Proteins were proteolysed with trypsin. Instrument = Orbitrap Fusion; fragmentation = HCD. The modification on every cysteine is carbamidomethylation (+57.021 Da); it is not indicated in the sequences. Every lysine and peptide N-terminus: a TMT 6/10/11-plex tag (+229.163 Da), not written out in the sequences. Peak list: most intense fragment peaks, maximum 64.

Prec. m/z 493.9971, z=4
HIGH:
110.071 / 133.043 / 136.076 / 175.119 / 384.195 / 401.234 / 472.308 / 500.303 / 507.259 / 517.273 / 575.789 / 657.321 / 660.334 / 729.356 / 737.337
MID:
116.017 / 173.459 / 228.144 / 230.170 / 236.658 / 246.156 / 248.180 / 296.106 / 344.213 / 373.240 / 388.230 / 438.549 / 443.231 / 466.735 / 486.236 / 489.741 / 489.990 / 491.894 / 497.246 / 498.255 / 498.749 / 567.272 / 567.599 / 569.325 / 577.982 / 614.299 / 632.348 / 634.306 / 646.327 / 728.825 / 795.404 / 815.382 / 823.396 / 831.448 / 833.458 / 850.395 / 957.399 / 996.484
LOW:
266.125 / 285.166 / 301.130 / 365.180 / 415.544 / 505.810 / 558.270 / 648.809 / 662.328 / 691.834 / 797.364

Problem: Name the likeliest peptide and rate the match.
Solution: NGVCYHQRPDENVR (prob. 99%)

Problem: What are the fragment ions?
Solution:
110.07  H immonium
133.04  C(cam) immonium
136.08  Y immonium
175.12  y1
230.17  intact tag
266.13  internal HQ
285.17  internal QR
301.13  internal YH
344.21  b1
365.18  y6²⁺
373.24  a2
384.20  y9³⁺
388.23  y3
401.23  b2
415.54  b8³⁺
438.55  y10³⁺
443.23  y7²⁺
472.31  a3
486.24  b10³⁺
489.74  precursor-NH3⁴⁺
489.99  precursor-NH3⁴⁺ isotope
491.89  y11³⁺
497.25  internal QRPD
498.26  y8-H2O²⁺
498.75  y8-NH3²⁺
500.30  b3
507.26  y8²⁺
517.27  y4
575.79  y9²⁺
648.81  y10-NH3²⁺
657.32  y10²⁺
660.33  b4
662.33  b9-H2O²⁺
728.83  y11-NH3²⁺
729.36  y6
737.34  y11²⁺
795.40  a5
815.38  y13²⁺
823.40  b5
850.40  b12²⁺
996.48  y8-NH3

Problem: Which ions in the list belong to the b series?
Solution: b1, b2, b3, b4, b5, b8, b10 and b12.

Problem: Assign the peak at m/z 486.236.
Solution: The signal at m/z 486.236 is annotated b10³⁺: the first 10 residues (NGVCYHQRPD), charge 3+.

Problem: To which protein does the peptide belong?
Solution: Transmembrane protein 190 (TMEM190, Q8WZ59), residues 64 to 77.

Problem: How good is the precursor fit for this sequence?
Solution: Taking 493.9957 as the calculated m/z, the error equals +2.9 ppm.